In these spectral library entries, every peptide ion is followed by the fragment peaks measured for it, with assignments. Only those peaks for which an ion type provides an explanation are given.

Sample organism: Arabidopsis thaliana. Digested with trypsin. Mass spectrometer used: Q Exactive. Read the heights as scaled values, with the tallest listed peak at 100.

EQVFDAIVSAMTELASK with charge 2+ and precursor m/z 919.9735
418.2713 | 18 <y(4)>
486.2331 | 12 <b(4)-H2O>
547.3143 | 12 <y(5)>
937.4725 | 94 <y(9)>
1036.5306 | 83 <y(10)>
1149.6149 | 51 <y(11)>
1220.6637 | 24 <y(12)>
1335.6941 | 83 <y(13)>
1482.7651 | 100 <y(14)>
Estimated confidence: fairly high

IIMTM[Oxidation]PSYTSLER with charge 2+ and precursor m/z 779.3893
476.7435 | 4 <y(8)++>
493.2157 | 2 <internal IMTM[Oxidation]>
504.2789 | 2 <y(4)>
550.2611 | 3 <y(9)++>
605.3275 | 4 <y(5)>
747.3922 | 9 <p-CH4SO++>
768.3943 | 4 <y(6)>
855.4277 | 5 <y(7)>
934.4636 | 5 <y(8)-H2O>
952.4774 | 100 <y(8)>
1035.5175 | 9 <y(9)-CH4SO>
1099.5151 | 11 <y(9)>
1136.5641 | 15 <y(10)-CH4SO>
1200.5645 | 15 <y(10)>
1267.6042 | 22 <y(11)-CH4SO>
1331.6040 | 19 <y(11)>
Estimated confidence: high